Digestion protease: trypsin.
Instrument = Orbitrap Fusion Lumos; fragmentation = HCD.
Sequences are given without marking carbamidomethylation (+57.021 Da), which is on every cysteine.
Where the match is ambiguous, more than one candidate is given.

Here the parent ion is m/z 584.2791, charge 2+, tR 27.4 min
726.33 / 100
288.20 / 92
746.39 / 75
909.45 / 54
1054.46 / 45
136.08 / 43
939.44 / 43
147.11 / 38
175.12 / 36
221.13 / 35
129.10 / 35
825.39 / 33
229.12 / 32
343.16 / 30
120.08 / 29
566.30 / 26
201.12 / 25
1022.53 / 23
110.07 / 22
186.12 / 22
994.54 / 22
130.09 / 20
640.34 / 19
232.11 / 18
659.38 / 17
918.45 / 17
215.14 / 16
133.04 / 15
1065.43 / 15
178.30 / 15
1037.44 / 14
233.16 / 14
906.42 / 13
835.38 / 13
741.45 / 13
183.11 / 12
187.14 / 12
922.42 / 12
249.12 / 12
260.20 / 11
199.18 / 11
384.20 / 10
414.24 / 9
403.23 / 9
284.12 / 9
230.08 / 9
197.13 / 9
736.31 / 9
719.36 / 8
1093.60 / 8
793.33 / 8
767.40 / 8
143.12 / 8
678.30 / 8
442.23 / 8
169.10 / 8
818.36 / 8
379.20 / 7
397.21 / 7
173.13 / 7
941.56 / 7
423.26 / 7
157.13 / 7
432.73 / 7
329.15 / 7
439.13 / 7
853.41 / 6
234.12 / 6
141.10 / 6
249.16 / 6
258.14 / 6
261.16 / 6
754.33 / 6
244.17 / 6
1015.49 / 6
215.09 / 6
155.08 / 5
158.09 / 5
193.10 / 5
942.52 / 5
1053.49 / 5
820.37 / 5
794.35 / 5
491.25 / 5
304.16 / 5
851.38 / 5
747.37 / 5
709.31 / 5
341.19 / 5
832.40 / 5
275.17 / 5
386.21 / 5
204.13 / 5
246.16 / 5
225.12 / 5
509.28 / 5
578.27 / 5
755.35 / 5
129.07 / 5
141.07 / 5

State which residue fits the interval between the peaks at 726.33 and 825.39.
The match is valine (V): gap 99.06, residue mass 99.07.

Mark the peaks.
m/z 175.12: y1 +R
m/z 288.20: y2 +I
m/z 403.23: y3 +D
m/z 566.30: y4 +Y
m/z 726.33: y5 +C
m/z 825.39: y6 +V
m/z 939.44: y7 +N
m/z 1054.46: y8 +D
m/z 229.12: b2 +LD
m/z 343.16: b3 +N
m/z 442.23: b4 +V
m/z 158.09: y1-NH3
m/z 386.21: y3-NH3
m/z 1037.44: y8-NH3
m/z 201.12: a2
m/z 414.24: a4
m/z 329.15: internal-DNV
m/z 439.13: internal-CYD
m/z 133.04: immonium C(cam)
m/z 136.08: immonium Y

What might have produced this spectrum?
- LDNVCYDIR: high